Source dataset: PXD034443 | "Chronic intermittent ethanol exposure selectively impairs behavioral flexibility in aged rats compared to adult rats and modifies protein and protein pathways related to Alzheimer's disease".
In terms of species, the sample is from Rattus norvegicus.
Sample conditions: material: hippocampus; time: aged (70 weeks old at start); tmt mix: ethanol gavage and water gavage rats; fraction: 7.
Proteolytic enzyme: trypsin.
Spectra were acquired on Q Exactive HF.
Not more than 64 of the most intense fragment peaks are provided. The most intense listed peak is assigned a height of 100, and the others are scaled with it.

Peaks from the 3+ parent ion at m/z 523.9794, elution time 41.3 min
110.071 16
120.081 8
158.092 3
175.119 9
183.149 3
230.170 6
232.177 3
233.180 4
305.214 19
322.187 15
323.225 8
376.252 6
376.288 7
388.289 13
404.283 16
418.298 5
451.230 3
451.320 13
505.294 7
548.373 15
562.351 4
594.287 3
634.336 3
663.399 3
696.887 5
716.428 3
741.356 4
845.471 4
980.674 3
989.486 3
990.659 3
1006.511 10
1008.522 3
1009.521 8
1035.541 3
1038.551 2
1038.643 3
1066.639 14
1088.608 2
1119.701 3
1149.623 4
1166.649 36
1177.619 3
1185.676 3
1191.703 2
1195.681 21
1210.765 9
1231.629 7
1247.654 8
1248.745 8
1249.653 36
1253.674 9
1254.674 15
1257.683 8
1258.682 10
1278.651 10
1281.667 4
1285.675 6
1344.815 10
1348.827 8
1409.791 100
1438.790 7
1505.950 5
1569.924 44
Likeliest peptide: [+304.2071]-VPGK[+304.2071]EEFR
Chance of being right: 99%
Elemental formula: C59[13C]14H118N14[15N]4O19 | Theoretical neutral mass: 1568.9172 Da | Precursor mass error: -0.5 ppm | Backbone bonds with an ion: 5 of 7 | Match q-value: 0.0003 | Order not shown by the fragments: P2-K4
Peak annotations: {"y(1)+": 175.12, "y(2)+": 322.19, "y(3)+": 451.23, "y(7)+": 1166.65, "b(1)+": 404.28, "b(4)+": 990.66, "b(5)+": 1119.70, "b(6)+": 1248.75, "y(1)-NH3+": 158.09, "y(7)-NH3+": 1149.62, "a(1)+": 376.29, "prec+": 1569.92, "F immonium": 120.08, "whole tag": 305.21}